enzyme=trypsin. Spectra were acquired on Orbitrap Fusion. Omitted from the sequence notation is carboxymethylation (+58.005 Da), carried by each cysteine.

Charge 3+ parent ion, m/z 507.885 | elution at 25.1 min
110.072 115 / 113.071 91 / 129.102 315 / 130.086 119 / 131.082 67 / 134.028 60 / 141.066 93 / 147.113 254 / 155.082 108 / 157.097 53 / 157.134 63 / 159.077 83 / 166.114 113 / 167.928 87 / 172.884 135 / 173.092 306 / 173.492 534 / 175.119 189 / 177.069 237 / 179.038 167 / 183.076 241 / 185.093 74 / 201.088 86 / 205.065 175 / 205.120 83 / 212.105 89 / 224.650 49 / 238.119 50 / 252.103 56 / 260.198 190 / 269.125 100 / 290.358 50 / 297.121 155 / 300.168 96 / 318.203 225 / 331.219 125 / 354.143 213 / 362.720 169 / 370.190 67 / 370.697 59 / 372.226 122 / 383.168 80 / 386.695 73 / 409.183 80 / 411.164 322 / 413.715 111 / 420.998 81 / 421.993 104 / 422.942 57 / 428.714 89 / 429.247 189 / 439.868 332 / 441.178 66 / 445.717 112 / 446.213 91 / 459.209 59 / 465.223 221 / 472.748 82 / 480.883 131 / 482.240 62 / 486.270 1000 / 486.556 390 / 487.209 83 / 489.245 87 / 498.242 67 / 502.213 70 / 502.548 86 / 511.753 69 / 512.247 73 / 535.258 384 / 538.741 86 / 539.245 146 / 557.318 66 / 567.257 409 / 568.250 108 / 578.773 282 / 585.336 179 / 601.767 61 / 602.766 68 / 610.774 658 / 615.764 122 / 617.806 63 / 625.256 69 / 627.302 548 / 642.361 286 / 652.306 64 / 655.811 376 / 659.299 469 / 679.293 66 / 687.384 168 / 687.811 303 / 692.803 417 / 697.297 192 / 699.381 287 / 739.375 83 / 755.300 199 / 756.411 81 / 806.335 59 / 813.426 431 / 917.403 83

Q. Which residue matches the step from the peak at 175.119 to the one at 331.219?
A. That is a gap of 156.100, so it matches arginine (R) (residue mass 156.101).

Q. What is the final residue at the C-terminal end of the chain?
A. Arginine, symbol R.

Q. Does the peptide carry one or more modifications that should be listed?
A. Yes, the peptide bears oxidation on M1 and oxidation on M9.

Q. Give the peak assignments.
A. 610.774: y11++, 627.302: y12-CH4SO++, 659.299: y12++, 567.257: y10++, 486.556: precursor-CH4SO+++, 535.258: y10-CH4SO++, 655.811: y13-CH4SO++, 439.868: y12+++, 687.811: y13++, 578.773: y11-CH4SO++, 177.069: a2, 175.119: y1, 205.065: b2, 331.219: y2, 166.114: y2++, 445.717: y7++, 413.715: y7-CH4SO++, 141.066: b2-CH4SO, 502.548: precursor-NH3+++ M+1, 538.741: y9++, 502.213: precursor-NH3+++, 625.256: b8-CH4SO, 557.318: y4, 679.293: y13-NH3++, 601.767: y11-H2O++, 238.119: b3-CH4SO

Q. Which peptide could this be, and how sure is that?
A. M[+15.9949]GPSGGEGM[+15.9949]EPERR
Match confidence: 99%
Could also be: -
Likely also present: EAGGGGVGGPGAK, 2+, precursor 507.25. Ions: 147.113: y1, 201.088: b2, 372.226: y4, 429.247: y5, 486.270: y6, 585.336: y7, 642.361: y8, 699.381: y9, 813.426: y11